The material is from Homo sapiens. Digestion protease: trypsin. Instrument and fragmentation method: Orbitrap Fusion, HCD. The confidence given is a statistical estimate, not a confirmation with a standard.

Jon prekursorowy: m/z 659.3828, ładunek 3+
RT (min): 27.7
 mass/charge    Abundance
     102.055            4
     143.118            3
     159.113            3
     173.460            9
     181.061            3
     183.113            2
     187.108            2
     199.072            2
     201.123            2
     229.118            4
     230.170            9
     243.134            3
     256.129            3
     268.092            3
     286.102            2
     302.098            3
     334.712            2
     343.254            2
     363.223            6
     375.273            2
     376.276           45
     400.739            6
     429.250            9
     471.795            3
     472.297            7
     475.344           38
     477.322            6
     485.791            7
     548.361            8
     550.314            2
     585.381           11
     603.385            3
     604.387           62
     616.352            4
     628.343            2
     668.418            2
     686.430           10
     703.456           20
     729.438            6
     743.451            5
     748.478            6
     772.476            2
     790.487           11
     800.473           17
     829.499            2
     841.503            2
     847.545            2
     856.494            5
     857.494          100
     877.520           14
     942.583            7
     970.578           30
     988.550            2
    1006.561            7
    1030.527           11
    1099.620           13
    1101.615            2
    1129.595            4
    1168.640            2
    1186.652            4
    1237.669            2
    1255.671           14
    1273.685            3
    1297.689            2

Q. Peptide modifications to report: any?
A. Yes; a TMT 6/10/11-plex tag on the N-terminus and a TMT 6/10/11-plex tag on K15.

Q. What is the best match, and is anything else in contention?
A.
* (tmt)-LEITGGGIESSVEVK(tmt) (99%)

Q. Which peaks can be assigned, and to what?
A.
| m/z | ion |
|---|---|
| 102.06 | immonium E |
| 159.11 | int SV-CO |
| 187.11 | int SV |
| 201.12 | int VE-CO |
| 229.12 | int VE |
| 230.17 | cleaved tag |
| 243.13 | int EI |
| 343.25 | b1 |
| 376.28 | y1 |
| 472.30 | b2 |
| 475.34 | y2 |
| 585.38 | b3 |
| 604.39 | y3 |
| 668.42 | b4-H2O |
| 686.43 | b4 |
| 703.46 | y4 |
| 743.45 | b5 |
| 772.48 | y5-H2O |
| 790.49 | y5 |
| 800.47 | b6 |
| 829.50 | a7 |
| 857.49 | b7 |
| 877.52 | y6 |
| 942.58 | a8 |
| 970.58 | b8 |
| 988.55 | y7-H2O |
| 1006.56 | y7 |
| 1099.62 | b9 |
| 1168.64 | b10-H2O |
| 1186.65 | b10 |
| 1255.67 | b11-H2O |
| 1273.69 | b11 |

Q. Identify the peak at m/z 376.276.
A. The ion y1 gives the peak at m/z 376.276; it corresponds to the last residue (K), charge 1+.

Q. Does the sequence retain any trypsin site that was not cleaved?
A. Zero.

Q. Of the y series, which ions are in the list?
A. y1, y2, y3, y4, y5, y6 and y7.

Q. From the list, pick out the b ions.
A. b1, b2, b3, b4, b5, b6, b7, b8, b9, b10 and b11.